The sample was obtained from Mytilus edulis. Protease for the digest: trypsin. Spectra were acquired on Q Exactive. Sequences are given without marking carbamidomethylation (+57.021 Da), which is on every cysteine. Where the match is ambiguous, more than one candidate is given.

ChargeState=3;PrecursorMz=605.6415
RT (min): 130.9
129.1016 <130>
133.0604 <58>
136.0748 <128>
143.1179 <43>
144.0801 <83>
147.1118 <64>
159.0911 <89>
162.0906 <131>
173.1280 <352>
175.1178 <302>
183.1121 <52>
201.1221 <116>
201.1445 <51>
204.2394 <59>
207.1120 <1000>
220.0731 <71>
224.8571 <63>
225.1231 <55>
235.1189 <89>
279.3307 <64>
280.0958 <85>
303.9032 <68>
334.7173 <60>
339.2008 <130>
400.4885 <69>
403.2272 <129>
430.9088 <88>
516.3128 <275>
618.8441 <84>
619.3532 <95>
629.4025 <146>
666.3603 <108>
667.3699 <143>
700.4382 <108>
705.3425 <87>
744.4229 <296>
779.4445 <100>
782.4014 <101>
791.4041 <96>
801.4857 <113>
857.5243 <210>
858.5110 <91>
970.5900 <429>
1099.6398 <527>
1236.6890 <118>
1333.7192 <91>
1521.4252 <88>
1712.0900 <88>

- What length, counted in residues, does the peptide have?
  15 amino acid residues.

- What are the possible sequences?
  SFCSPHELLDLLVER
Certainty: 99%

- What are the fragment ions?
  y1 175.1178 | a2 207.1120 | internal-PH 235.1189 | y3 403.2272 | y4 516.3128 | y10^2 618.8441 | y5 629.4025 | y11^2 667.3699 | y6 744.4229 | y13-NH3^2 782.4014 | y7 857.5243 | y8 970.5900 | y9 1099.6398 | y10 1236.6890

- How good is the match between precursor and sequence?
  The m/z calculates to 605.6417, so the error is -0.3 ppm.